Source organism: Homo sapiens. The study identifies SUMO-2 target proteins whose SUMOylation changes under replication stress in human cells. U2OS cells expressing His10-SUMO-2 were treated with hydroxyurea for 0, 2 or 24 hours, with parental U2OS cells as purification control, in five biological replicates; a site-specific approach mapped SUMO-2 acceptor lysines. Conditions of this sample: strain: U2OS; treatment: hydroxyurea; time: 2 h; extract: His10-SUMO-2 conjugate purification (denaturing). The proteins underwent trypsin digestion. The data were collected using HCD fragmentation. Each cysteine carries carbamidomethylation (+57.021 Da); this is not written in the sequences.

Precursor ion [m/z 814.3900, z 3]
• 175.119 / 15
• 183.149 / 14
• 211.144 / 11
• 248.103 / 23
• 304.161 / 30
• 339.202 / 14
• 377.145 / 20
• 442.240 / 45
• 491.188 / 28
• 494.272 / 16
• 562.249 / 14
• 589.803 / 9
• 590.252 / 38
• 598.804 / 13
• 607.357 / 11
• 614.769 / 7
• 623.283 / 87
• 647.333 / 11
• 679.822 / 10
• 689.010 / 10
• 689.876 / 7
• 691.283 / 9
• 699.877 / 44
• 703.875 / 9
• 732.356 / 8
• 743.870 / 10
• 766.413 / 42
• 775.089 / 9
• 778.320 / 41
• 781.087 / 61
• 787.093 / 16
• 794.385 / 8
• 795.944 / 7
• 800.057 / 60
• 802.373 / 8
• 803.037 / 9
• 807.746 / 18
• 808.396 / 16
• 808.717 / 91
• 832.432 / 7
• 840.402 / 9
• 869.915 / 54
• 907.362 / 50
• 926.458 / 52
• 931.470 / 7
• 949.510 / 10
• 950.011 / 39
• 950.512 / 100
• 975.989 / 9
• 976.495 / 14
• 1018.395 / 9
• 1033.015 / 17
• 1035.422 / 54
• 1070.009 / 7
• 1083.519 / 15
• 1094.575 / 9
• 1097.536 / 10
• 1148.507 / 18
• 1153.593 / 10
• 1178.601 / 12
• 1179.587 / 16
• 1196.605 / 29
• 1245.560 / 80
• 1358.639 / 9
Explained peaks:
mz,ion
175.119,y1
183.149,int(LP-CO)
211.144,int(LP)
248.103,b2
304.161,y2
339.202,int(PLQ)
377.145,b3
491.188,b4
494.272,int(IHDK)
562.249,y4
589.803,b10-H2O++
590.252,b5
598.804,b10++
614.769,y10-NH3++
623.283,y10++
647.333,b11++
679.822,y11++
689.010,y17+++
691.283,y5
703.875,b12++
743.870,y12++
778.320,y6
808.717,p-NH3+++
832.432,b14++
840.402,b7
869.915,y14++
907.362,y7
926.458,y15++
975.989,y16++
976.495,y16++ isotope
1018.395,y8-NH3
1033.015,y17++
1035.422,y8
1083.519,b9
1097.536,y18++
1148.507,y9
1178.601,b10-H2O
1179.587,b10-NH3
1196.605,b10
1245.560,y10
1358.639,y11
Candidate: [+43.0058]-GFENVIHDKLPLQESEEEER
Estimated probability: 0.99
Modified residues: carbamylation on the N-terminus
Formula: C104H161N29O39
Precursor mass error: -1.0 ppm
Explained intensity: 64%
From protein: Nuclear autoantigen Sp-100 (SP100, P23497)
Observed mass: 2440.148 Da